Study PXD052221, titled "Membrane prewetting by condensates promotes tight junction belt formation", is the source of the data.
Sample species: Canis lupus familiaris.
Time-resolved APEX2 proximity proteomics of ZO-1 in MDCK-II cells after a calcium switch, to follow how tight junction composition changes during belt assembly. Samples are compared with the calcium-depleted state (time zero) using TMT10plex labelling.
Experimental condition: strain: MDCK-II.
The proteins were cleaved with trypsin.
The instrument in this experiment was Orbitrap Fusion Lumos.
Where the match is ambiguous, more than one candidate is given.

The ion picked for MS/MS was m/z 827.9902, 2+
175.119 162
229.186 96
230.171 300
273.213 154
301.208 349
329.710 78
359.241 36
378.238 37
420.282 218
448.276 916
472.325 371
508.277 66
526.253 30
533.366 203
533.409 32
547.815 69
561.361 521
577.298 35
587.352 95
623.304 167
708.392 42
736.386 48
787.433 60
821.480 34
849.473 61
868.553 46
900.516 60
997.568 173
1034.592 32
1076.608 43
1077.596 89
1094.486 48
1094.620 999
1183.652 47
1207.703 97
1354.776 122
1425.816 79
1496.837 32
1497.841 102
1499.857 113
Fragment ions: y1 = 175.119; y3 = 359.241; y4 = 472.325; y5 = 587.352; y7 = 787.433; y8 = 900.516; y9 = 997.568; y10 = 1094.620; y10++ = 547.815; y11 = 1207.703; y12 = 1354.776; b1 = 301.208; b2 = 448.276; b3 = 561.361; b6 = 868.553; b9 = 1183.652; y10-H2O = 1076.608; y10-NH3 = 1077.596; a1 = 273.213; a2 = 420.282; a3 = 533.366; internal-PPLAE = 508.277; internal-PLAED = 526.253; internal-PPLAED = 623.304; tag ion = 230.171
Proposed sequence: [+229.1629]-AFIPPLAEDLLAR
Estimated confidence: firm
Alternative assignments: none
Formula: C75[13C]4H128N17[15N]O20; Calculated mass: 1653.9657 Da; Precursor error: +0.1 ppm; Matched intensity: 86%; Bonds covered: 10 of 12; Precursor neutral mass: 1653.966 Da; Order not shown by the fragments: A7-E8, L11-A12